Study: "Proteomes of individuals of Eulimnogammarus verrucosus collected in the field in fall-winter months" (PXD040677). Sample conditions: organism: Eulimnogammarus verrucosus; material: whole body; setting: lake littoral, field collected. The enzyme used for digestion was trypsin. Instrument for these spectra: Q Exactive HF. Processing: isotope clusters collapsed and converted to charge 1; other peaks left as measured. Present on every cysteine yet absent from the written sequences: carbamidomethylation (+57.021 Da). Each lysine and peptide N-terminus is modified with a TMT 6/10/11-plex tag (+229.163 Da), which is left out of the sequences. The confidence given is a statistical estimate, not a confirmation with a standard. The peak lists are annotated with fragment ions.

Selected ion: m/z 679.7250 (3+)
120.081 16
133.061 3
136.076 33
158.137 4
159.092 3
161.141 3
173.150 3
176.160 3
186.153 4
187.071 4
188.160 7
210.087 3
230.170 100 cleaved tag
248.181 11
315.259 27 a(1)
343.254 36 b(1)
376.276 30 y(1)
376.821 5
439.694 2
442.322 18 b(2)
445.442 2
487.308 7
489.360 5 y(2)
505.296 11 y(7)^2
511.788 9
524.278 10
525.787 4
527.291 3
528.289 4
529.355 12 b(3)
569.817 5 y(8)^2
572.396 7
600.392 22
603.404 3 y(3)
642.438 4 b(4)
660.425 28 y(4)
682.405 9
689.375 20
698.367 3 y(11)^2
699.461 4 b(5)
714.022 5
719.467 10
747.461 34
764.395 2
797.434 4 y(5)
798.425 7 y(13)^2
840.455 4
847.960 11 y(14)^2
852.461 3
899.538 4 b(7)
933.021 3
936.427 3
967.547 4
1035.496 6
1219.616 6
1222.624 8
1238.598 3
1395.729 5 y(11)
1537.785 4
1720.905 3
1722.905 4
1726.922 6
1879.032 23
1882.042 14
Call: LVSIGAEEIVDGNLK with a sodium ion in place of a proton (+21.982 Da); the site is not settled, 90%